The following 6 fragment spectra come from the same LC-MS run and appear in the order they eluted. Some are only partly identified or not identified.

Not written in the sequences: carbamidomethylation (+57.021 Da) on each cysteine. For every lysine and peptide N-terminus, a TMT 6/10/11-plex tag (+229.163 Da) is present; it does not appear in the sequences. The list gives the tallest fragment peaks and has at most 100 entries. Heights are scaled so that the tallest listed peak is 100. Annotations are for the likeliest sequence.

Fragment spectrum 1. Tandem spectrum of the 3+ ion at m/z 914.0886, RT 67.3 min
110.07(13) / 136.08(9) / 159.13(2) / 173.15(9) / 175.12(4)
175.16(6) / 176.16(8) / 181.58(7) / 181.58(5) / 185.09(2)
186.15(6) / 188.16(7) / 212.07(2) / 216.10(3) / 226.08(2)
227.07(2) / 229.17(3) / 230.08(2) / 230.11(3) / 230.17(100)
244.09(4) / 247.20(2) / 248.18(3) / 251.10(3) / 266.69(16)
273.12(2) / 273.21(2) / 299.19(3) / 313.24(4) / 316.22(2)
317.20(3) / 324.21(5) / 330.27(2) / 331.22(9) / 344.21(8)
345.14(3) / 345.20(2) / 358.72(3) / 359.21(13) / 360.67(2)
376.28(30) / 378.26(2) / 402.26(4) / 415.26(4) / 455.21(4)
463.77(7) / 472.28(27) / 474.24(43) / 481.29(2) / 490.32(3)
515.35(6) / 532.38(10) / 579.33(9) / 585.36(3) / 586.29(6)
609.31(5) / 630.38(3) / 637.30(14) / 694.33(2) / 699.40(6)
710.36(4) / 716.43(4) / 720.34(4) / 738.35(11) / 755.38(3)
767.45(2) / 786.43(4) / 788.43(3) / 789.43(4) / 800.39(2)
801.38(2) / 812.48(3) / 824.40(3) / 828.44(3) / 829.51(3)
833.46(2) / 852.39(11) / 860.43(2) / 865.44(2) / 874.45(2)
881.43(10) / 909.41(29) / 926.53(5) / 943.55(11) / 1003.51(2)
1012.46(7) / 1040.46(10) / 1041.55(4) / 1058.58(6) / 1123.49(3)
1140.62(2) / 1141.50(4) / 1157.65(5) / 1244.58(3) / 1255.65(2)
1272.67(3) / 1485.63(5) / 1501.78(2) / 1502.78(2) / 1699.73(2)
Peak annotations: y1 +K (376.28) | y2 +R (532.38) | y2 2+ (266.69) | y3 2+ +D (324.21) | y11 2+ (800.39) | b1 +E (359.21) | b2 +D (474.24) | b3 +Y (637.30) | b4 +T (738.35) | b5 +N (852.39) | b6 +G (909.41) | b7 +M (1040.46) | b8 +T (1141.50) | b11 +TQD (1485.63) | b13 +VD (1699.73) | y2-NH3 (515.35) | y3-NH3 (630.38) | y4-H3PO4 (716.43) | y4-H3PO4 2+ (358.72) | y5-H3PO4 (829.51) | y5-H3PO4 2+ (415.26) | y6-H3PO4 (943.55) | y6-H3PO4 2+ (472.28) | y7-H3PO4 (1058.58) | y8-H3PO4 (1157.65) | y8-H3PO4 2+ (579.33) | y9-H3PO4 (1272.67) | y11-H3PO4 (1501.78) | b4-H2O (720.34) | b8-H2O (1123.49) | a1 (331.22) | a3 (609.31) | a4 (710.36) | a5 (824.40) | a7 (1012.46) | precursor-H3PO4 3+ (881.43) | internal TN (216.10) | internal DN (230.08) | internal TQ (230.11) | internal QD (244.09) | internal TNG (273.12) | internal TQD (345.14) | imm(Y) (136.08) | cleaved tag (230.17) | y11-H3PO4 iso1 (1502.78)
Peptide matches:
#1 EDYTNGMTTQDVDNIS(+79.97)DRK (confidence 0.99)
PTMs: phosphorylation on S16 | Molecular formula: C104[13C]8H181N28[15N]2O45PS | Calculated monoisotopic mass: 2739.2465 Da | Observed mass: 2739.244 Da | Order taken from the database: T9-D11, V12-D13, N14-S16

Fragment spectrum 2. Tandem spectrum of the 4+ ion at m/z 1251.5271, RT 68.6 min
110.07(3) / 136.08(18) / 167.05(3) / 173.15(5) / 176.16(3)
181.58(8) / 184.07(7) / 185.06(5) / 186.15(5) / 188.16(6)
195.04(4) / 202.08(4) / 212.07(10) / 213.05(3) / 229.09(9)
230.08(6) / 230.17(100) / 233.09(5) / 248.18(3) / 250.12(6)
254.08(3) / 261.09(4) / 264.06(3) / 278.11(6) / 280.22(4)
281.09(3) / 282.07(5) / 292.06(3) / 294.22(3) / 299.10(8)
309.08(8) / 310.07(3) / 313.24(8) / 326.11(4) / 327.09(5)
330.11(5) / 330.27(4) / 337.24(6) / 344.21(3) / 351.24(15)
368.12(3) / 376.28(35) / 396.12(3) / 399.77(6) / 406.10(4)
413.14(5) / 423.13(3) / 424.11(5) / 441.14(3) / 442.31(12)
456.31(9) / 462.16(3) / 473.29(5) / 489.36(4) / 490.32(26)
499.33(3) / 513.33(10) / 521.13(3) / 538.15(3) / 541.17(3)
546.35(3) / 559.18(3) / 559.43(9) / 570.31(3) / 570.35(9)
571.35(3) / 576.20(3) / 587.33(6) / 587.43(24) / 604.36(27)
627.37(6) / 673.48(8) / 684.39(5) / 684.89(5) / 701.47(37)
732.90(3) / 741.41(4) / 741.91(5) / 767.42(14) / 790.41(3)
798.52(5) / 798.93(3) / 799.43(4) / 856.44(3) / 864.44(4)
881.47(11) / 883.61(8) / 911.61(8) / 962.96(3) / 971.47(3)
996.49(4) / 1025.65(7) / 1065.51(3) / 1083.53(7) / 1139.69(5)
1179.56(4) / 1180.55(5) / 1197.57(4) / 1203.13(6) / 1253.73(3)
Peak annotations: y1 +K (376.28) | y2 +N (490.32) | y3 +N (604.36) | y4 +Y (767.42) | y5 +N (881.47) | y6 +D (996.49) | y7 +S (1083.53) | y8 +N (1197.57) | b1 +K (587.43) | b1 2+ (294.22) | b2 +N (701.47) | b2 2+ (351.24) | b3 +P (798.52) | b3 2+ (399.77) | b4 +L (911.61) | b4 2+ (456.31) | b5 +N (1025.65) | b5 2+ (513.33) | b6 +N (1139.69) | b6 2+ (570.35) | b7 +N (1253.73) | b7 2+ (627.37) | b8 2+ +N (684.39) | b9 2+ +N (741.41) | b10 2+ +D (798.93) | b11 2+ +D (856.44) | b13 2+ +DD (971.47) | y2-NH3 (473.29) | y3-NH3 (587.33) | y5-NH3 (864.44) | y7-H2O (1065.51) | y8-H2O (1179.56) | y8-NH3 (1180.55) | b9-NH3 2+ (732.90) | b10-NH3 2+ (790.41) | b13-NH3 2+ (962.96) | a1 (559.43) | a2 (673.48) | a4 (883.61) | internal NS-H2O (184.07) | internal NS (202.08) | internal NN (229.09) | internal ND (230.08) | internal NY-CO (250.12) | internal NY (278.11) | imm(Y) (136.08) | cleaved tag (230.17) | b8 2+ iso1 (684.89) | b9 2+ iso1 (741.91) | b10 2+ iso1 (799.43)
Peptide matches:
#1 KNPLNNNNNDDDDNNNDDNNNNYNS(+79.97)DNYNSDNYNNK (confidence 0.45)
#2 KNPLNNNNNDDDDNNNDDNNNNY(+79.97)NSDNYNSDNYNNK (confidence 0.40)
#3 KNPLNNNNNDDDDNNNDDNNNNYNSDNY(+79.97)NSDNYNNK (confidence 0.15)
Localization is not certain.
Observed mass: 5002.079 Da

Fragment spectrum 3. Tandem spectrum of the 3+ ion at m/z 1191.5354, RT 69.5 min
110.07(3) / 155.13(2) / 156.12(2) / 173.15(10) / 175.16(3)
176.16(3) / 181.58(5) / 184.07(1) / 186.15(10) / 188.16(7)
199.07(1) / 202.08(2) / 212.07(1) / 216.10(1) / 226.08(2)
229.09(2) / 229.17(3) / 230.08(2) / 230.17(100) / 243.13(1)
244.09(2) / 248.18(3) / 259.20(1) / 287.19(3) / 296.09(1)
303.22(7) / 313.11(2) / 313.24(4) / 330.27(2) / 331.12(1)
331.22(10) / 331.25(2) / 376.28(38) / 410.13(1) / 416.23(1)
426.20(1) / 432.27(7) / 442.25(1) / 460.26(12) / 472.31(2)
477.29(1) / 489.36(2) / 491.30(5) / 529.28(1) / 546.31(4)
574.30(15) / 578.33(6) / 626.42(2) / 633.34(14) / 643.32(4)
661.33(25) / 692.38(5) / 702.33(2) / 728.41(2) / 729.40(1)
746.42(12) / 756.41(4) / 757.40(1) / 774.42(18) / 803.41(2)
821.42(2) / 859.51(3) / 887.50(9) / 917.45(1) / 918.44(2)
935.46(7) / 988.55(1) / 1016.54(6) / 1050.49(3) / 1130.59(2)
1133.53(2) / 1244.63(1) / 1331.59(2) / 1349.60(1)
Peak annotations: y1 +K (376.28) | y2 +D (491.30) | y3 +S (578.33) | y4 +N (692.38) | y5 +E (821.42) | y6 +N (935.46) | y7 +D (1050.49) | b1 +T (331.22) | b2 +E (460.26) | b3 +N (574.30) | b4 +S (661.33) | b5 +L (774.42) | b6 +L (887.50) | b7 +E (1016.54) | b8 +N (1130.59) | b9 +N (1244.63) | y5-H2O (803.41) | y6-H2O (917.45) | y6-NH3 (918.44) | y8-H3PO4 (1133.53) | y10-H3PO4 (1349.60) | b2-H2O (442.25) | b4-H2O (643.32) | b5-H2O (756.41) | b5-NH3 (757.40) | a1 (303.22) | a2 (432.27) | a3 (546.31) | a4 (633.34) | a5 (746.42) | a6 (859.51) | a7 (988.55) | internal NS-H2O (184.07) | internal NS (202.08) | internal EN-CO (216.10) | internal EN-H2O (226.08) | internal NN (229.09) | internal DN (230.08) | internal LE (243.13) | internal EN (244.09) | internal ENS-H2O (313.11) | internal ENS (331.12) | internal NK (472.31) | cleaved tag (230.17)
Peptide matches:
#1 TENSLLENNS(+79.97)NENKSET(+79.97)DNENSDK (confidence 0.55)
#2 TENSLLENNS(+79.97)NENKS(+79.97)ETDNENSDK (confidence 0.40)
Localization is not certain.
Observed mass: 3571.584 Da

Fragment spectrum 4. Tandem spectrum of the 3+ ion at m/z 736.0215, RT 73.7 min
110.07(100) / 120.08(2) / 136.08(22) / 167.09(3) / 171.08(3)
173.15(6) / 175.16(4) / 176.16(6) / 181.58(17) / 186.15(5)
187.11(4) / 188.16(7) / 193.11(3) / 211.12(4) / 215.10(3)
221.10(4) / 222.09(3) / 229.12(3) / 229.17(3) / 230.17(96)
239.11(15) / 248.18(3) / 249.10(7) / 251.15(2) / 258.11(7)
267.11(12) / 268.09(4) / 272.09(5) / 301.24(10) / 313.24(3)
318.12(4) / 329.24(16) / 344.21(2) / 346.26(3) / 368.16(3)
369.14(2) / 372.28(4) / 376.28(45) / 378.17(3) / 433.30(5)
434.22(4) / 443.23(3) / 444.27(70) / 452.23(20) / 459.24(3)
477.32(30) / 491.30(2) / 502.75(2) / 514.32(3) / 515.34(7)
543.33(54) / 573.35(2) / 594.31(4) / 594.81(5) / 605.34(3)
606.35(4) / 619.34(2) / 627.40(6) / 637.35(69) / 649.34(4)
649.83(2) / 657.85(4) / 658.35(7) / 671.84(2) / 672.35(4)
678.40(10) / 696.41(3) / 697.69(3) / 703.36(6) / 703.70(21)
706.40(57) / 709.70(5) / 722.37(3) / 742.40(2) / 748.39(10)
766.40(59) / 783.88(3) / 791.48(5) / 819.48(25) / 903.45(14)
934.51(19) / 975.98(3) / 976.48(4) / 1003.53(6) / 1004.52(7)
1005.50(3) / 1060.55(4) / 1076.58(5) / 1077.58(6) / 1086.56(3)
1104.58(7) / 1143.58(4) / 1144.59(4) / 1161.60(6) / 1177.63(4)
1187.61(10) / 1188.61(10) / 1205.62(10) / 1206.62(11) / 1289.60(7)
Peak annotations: y1 +K (376.28) | y2 +T (477.32) | y3 +C (637.35) | y4 +E (766.40) | y5 +H (903.45) | y5 2+ (452.23) | y6 2+ +T (502.75) | b1 +V (329.24) | b2 +D (444.27) | b3 +V (543.33) | b4 +Y (706.40) | b5 +L (819.48) | b6 +D (934.51) | y3-H2O (619.34) | y4-H2O (748.39) | y5-H2O 2+ (443.23) | y9-H3PO4 (1289.60) | b7-H3PO4 (1003.53) | b8-H3PO4 (1104.58) | b9-H3PO4 (1205.62) | b10-H3PO4 2+ (671.84) | a1 (301.24) | a3 (515.34) | a4 (678.40) | a5 (791.48) | precursor-H3PO4 3+ (703.36) | internal DV-CO (187.11) | internal TH-CO (211.12) | internal DV (215.10) | internal TH-H2O (221.10) | internal LD (229.12) | internal TH (239.11) | internal HE-H2O (249.10) | internal HE (267.11) | internal THE (368.16) | internal DVY (378.17) | imm(H) (110.07) | imm(Y) (136.08) | cleaved tag (230.17) | b10-H3PO4 2+ iso1 (672.35) | b7-H3PO4 iso1 (1004.52) | b9-H3PO4 iso1 (1206.62)
Peptide matches:
#1 VDVYLDS(+79.97)TTHECTK (confidence 0.90)
#2 VDVYLDST(+79.97)THECTK (confidence 0.10)
Localization is not certain.
PTMs: phosphorylation on S7 | Molecular formula: C86[13C]8H151N20[15N]2O34PS | Calculated monoisotopic mass: 2205.0430 Da | Observed mass: 2205.043 Da | Order taken from the database: S7-T8

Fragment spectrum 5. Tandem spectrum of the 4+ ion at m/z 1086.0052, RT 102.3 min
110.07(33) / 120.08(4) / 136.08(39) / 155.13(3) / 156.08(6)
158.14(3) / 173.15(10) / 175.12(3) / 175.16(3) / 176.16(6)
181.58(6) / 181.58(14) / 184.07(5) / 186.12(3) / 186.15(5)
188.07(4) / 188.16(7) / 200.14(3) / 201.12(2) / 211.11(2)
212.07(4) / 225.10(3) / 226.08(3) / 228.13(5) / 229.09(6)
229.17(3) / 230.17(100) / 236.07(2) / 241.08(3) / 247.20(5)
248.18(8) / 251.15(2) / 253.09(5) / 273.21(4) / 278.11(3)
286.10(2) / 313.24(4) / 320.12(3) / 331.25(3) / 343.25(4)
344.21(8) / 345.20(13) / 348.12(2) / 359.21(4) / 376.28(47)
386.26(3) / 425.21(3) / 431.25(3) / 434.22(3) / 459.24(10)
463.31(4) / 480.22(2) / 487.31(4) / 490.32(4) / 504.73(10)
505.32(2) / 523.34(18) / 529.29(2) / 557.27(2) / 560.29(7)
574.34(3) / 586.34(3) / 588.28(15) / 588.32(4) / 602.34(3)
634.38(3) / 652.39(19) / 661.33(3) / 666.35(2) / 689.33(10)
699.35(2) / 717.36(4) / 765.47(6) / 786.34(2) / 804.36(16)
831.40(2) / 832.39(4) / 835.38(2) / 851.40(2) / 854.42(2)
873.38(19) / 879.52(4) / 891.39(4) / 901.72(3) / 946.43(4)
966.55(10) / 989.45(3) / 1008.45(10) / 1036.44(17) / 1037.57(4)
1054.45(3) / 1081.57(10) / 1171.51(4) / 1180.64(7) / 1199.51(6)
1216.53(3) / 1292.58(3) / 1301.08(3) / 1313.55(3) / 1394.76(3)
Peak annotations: y1 +K (376.28) | y2 +F (523.34) | y3 +E (652.39) | y4 +L (765.47) | y5 +N (879.52) | y6 +S (966.55) | y7 +D (1081.57) | y8 +V (1180.64) | b1 +D (345.20) | b2 +N (459.24) | b3 +E (588.28) | b4 +T (689.33) | b5 +D (804.36) | b22 3+ (1054.45) | y3-H2O (634.38) | b5-H2O (786.34) | b6-H3PO4 (873.38) | b7-H3PO4 (1036.44) | b8-H3PO4 (1199.51) | b9-H3PO4 (1313.55) | a2 (431.25) | a3 (560.29) | a4 (661.33) | internal NL-CO (200.14) | internal DH-CO (225.10) | internal NL (228.13) | internal NN (229.09) | internal HI (251.15) | internal DH (253.09) | internal YN (278.11) | internal DHIN (480.22) | internal EK (487.31) | internal KDD (588.32) | internal DEK (602.34) | internal DEKD (717.36) | imm(H) (110.07) | imm(F) (120.08) | imm(Y) (136.08) | cleaved tag (230.17)
Peptide matches:
#1 DNETDS(+79.97)YYNNNLNDEKDDHINVVDSNLEFK (confidence 0.85)
#2 DNETDSYY(+79.97)NNNLNDEKDDHINVVDSNLEFK (confidence 0.15)
Localization is not certain.
PTMs: phosphorylation on S6 | Molecular formula: C174[13C]12H282N44[15N]3O70P | Calculated monoisotopic mass: 4340.0003 Da | Observed mass: 4339.992 Da | Order taken from the database: S6-V22

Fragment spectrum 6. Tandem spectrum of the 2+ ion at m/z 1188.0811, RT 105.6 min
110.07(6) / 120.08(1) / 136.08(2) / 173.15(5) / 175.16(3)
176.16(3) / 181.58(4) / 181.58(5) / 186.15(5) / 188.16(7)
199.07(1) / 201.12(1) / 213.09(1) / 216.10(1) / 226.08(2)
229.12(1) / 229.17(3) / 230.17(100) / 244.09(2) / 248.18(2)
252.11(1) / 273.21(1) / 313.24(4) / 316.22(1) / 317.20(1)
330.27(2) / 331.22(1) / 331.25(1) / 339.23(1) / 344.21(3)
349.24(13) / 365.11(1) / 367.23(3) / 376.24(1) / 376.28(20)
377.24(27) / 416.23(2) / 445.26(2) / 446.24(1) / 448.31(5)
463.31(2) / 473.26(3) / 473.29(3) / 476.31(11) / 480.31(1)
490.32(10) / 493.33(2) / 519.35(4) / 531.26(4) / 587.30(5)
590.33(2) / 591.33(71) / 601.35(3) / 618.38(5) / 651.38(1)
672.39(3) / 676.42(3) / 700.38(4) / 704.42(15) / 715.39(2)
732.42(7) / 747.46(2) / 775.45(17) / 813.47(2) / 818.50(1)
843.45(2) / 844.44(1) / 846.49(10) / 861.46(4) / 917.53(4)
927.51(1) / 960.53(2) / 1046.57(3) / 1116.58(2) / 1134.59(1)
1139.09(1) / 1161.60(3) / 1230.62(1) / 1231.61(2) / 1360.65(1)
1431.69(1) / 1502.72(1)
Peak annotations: y1 +K (376.28) | y2 +N (490.32) | y3 +Q (618.38) | y4 +N (732.42) | y5 +E (861.46) | y6 +V (960.53) | b1 +F (377.24) | b2 +V (476.31) | b3 +D (591.33) | b4 +I (704.42) | b5 +A (775.45) | b6 +A (846.49) | b7 +A (917.53) | b8 +E (1046.57) | b9 +D (1161.60) | y2-NH3 (473.29) | y3-NH3 (601.35) | y4-NH3 (715.39) | y5-H2O (843.45) | y5-NH3 (844.44) | y8-H3PO4 (1116.58) | y9-H3PO4 (1231.61) | y10-H3PO4 (1360.65) | y11-H3PO4 (1431.69) | y12-H3PO4 (1502.72) | b10-H3PO4 (1230.62) | a1 (349.24) | a2 (448.31) | a4 (676.42) | a5 (747.46) | a6 (818.50) | precursor-H3PO4 2+ (1139.09) | internal DI-CO (201.12) | internal EN-CO (216.10) | internal EN-H2O (226.08) | internal DI (229.12) | internal EN (244.09) | imm(F) (120.08) | cleaved tag (230.17)
Peptide matches:
#1 FVDIAAAEDS(+79.97)SVENQNK (confidence 0.80)
#2 FVDIAAAEDSS(+79.97)VENQNK (confidence 0.20)
Localization is not certain.
Observed mass: 2374.148 Da

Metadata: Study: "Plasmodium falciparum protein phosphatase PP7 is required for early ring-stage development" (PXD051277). Source species: Plasmodium falciparum 3D7. The study examines the role of the calcium-dependent phosphatase PP7 in asexual blood-stage Plasmodium falciparum using a rapamycin-inducible DiCre gene disruption line. Schizonts from vehicle (DMSO) and rapamycin-treated PP7-HA:loxP parasites (five replicates each) were pooled into one TMT10plex set for phosphoproteomics, so each run mixes both conditions. Experimental condition: strain: 3D7 DiCre PP7-HA:loxP; material: schizonts (saponin-lysed parasite pellet); medium: RPMI 1640 with Albumax II in human erythrocytes; extract: SMOAC phosphopeptide enrichment, basic reversed-phase fractionation; tmt channels: vehicle (DMSO) vs rapamycin-induced PP7 disruption, 5 each; fraction: fraction 4. The protein sample was treated with trypsin for digestion. Fragment spectra were generated by HCD and measured on Orbitrap Eclipse.